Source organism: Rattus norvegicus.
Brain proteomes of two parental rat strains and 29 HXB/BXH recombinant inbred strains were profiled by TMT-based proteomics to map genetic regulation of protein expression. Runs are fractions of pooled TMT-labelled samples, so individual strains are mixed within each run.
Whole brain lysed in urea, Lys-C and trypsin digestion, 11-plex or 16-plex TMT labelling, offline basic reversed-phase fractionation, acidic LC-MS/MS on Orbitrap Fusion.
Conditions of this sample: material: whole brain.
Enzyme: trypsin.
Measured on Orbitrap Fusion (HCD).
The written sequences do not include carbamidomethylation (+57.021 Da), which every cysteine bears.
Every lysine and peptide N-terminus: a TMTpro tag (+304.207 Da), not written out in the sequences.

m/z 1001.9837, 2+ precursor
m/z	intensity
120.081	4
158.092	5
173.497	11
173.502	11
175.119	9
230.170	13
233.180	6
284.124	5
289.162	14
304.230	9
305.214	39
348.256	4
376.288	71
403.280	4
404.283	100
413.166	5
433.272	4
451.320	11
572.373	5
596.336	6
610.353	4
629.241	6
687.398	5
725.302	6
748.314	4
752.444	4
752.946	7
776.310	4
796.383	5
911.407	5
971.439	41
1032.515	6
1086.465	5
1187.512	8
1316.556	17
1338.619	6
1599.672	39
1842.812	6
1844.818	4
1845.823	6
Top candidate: VPADETDFVCFEGGR, probability 0.90
PTMs: only the fixed ones; Elemental formula: C81[13C]7H132N20[15N]2O29S; Theoretical neutral mass: 2001.9427 Da; Mass error: +5.1 ppm; Intensity explained: 74%; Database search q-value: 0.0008; Neutral mass: 2001.953 Da; Residues whose order the peaks leave open: P2-A3, F8-V9, C10-E12
Assigned peaks:
120.081	4	imm. F
158.092	5	y1-NH3
173.497	11	?
173.502	11	?
175.119	9	y1
230.170	13	?
233.180	6	?
284.124	5	int PAD
289.162	14	y3
304.230	9	?
305.214	39	intact tag
348.256	4	?
376.288	71	a1
403.280	4	?
404.283	100	b1
413.166	5	int PADE
433.272	4	?
451.320	11	?
572.373	5	b3
596.336	6	?
610.353	4	?
629.241	6	int PADETD
687.398	5	b4
725.302	6	y6
748.314	4	?
752.444	4	?
752.946	7	?
776.310	4	?
796.383	5	?
911.407	5	?
971.439	41	y8
1032.515	6	b7
1086.465	5	y9
1187.512	8	y10
1316.556	17	y11
1338.619	6	?
1599.672	39	y14
1842.812	6	?
1844.818	4	?
1845.823	6	?